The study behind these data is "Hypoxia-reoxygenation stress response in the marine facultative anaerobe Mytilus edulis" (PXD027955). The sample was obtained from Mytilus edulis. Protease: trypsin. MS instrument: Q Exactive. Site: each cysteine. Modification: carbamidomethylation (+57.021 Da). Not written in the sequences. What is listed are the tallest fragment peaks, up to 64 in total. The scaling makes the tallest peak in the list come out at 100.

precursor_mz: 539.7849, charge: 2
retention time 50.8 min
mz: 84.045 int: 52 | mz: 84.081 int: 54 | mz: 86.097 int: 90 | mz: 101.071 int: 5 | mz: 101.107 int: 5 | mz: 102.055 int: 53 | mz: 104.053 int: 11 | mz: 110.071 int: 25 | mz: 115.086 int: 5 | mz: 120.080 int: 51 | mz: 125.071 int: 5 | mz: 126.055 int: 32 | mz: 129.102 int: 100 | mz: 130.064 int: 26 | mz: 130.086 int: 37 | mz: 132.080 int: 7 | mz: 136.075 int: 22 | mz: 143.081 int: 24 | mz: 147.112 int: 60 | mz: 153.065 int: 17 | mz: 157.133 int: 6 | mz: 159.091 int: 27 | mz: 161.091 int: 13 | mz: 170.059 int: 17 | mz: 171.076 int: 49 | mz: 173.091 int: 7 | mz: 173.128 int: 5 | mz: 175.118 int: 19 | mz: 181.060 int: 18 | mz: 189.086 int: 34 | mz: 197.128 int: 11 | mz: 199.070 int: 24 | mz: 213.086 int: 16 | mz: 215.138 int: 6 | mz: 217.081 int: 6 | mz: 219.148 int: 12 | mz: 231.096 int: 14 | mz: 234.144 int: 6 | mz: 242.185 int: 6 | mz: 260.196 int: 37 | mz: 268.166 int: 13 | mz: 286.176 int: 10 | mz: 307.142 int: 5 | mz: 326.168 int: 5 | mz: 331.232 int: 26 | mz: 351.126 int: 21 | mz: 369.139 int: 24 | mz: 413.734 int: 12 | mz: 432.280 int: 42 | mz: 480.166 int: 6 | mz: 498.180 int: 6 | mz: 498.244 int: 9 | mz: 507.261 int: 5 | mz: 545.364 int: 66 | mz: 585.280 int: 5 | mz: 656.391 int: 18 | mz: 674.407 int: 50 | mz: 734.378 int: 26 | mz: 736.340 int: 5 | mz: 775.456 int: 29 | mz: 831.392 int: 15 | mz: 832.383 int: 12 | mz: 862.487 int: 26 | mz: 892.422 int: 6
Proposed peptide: ESSTELTALK [very high]
Elemental formula: C45H79N11O19 | Monoisotopic mass: 1077.5554 Da | Error: -0.1 ppm | Explained intensity: 61% | Source protein: HUGT (MEDL_42538, A0A8S3T7P7) | Position in protein: 265-274 | Taxon: Mytilus edulis | Order taken from the database: E1-S2
Peak assignments:
y(1) 147.11
y(2) 260.20
y(3) 331.23
y(4) 432.28
y(5) 545.36
y(6) 674.41
y(7) 775.46
y(8) 862.49
b(2) 217.08
y(1)-H2O 129.10
y(1)-NH3 130.09
y(2)-H2O 242.19
y(6)-H2O 656.39
b(2)-H2O 199.07
a(1) 102.06
a(2) 189.09
internal-TA 173.09
internal-LT-H2O 197.13
internal-TE-H2O 213.09
internal-LT 215.14
internal-TE 231.10
internal-LTA-H2O 268.17
internal-LTA 286.18
immonium E-H2O 84.05
immonium K-NH3 84.08
immonium L/I 86.10
immonium K 101.11